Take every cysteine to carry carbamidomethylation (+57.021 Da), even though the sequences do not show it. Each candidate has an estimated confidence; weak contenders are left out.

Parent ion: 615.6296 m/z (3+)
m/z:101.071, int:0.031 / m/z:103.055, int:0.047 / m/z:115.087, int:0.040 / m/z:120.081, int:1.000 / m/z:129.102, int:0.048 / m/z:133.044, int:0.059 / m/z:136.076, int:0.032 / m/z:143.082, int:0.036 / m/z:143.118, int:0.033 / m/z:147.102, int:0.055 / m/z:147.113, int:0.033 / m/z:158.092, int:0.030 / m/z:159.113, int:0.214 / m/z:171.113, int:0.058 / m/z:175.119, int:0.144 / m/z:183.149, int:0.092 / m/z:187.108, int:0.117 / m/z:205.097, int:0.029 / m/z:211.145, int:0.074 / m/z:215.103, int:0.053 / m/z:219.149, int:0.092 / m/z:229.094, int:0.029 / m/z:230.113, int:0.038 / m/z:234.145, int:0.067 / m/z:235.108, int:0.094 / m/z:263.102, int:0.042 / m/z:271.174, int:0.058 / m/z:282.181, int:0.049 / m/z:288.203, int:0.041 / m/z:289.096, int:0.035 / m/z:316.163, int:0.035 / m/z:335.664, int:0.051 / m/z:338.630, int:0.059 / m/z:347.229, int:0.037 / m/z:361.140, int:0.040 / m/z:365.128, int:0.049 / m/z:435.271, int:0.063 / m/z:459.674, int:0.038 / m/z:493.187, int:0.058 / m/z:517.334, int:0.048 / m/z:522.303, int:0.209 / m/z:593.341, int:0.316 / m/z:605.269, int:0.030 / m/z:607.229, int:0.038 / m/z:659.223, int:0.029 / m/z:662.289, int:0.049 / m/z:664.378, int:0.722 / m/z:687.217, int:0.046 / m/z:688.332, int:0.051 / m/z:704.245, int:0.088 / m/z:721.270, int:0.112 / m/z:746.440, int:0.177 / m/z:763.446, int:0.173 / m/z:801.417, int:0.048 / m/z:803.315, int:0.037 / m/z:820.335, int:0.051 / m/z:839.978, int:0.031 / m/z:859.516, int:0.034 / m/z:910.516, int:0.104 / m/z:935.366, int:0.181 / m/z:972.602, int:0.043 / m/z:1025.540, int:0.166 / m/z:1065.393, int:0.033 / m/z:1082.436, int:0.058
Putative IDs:
  FGCQNNVDFVAASFIR	0.99
Chemical formula: C82H121N23O24S; Explained intensity: 72%; Order not shown by the fragments: F1-G2
Assigned peaks: Q immonium = 101.07 | internal AA-CO = 115.09 | F immonium = 120.08 | C(cam) immonium = 133.04 | internal AA = 143.08 | internal VA-CO = 143.12 | y1-NH3 = 158.09 | internal VA = 171.11 | y1 = 175.12 | internal VD-CO = 187.11 | b2 = 205.10 | internal VD = 215.10 | internal NN = 229.09 | internal AAS = 230.11 | internal SF = 235.11 | internal DF = 263.10 | y2-NH3 = 271.17 | y2 = 288.20 | internal CQ = 289.10 | b3 = 365.13 | y3 = 435.27 | b4 = 493.19 | y4 = 522.30 | y5 = 593.34 | b5 = 607.23 | y6 = 664.38 | b6-NH3 = 704.25 | b6 = 721.27 | y7 = 763.45 | b7-NH3 = 803.32 | b7 = 820.34 | y8 = 910.52 | b8 = 935.37 | y9 = 1025.54 | b9 = 1082.44

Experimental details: Enzymatic digestion was performed using trypsin. Fragmentation: HCD; instrument: Q Exactive HF.